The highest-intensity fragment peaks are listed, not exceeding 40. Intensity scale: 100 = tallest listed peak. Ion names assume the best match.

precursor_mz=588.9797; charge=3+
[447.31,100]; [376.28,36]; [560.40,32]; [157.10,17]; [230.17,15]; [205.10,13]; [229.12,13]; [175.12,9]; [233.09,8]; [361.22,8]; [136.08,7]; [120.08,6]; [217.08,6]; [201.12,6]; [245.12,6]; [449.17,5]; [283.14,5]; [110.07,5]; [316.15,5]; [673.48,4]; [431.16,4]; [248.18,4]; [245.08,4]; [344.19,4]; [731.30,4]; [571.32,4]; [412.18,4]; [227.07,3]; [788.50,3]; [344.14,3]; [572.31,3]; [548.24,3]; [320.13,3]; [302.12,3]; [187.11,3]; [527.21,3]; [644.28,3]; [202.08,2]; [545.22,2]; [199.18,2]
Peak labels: VG internal 157.10, SV internal 187.11, EV-CO internal 201.12, GGS internal 202.08, a2+ 205.10, SE internal 217.08, ED-H2O internal 227.07, EV internal 229.12, whole tag 230.17, b2+ 233.09, ED internal 245.08, b3-H2O+ 302.12, SEV internal 316.15, b3+ 320.13, VED internal 344.14, y1+ 376.28, b4-H2O+ 431.16, y2+ 447.31, b4+ 449.17, b5+ 548.24, y3+ 560.40, y4+ 673.48, b8-H2O+ 731.30, y5+ 788.50
Assignment: TMSEVGGSVEDLIAK[TMT6plex]
How sure: very high
Mods: a TMT 6/10/11-plex tag on K15; Molecular formula: C72[13C]4H130N17[15N]O27S; Theoretical neutral mass: 1763.9178 Da; Bond coverage: 9 of 14; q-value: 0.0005; Source protein: Cathepsin D (CTSD, P07339); Species: Homo sapiens; Residues the ladder does not order: T1-M2, G6-E10

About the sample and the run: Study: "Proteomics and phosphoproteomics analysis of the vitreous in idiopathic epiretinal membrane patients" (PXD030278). Derived from Homo sapiens. Sample details: material: vitreous humor. Proteolysis: trypsin. The spectra come from Orbitrap Exploris 480, and fragmentation was by HCD.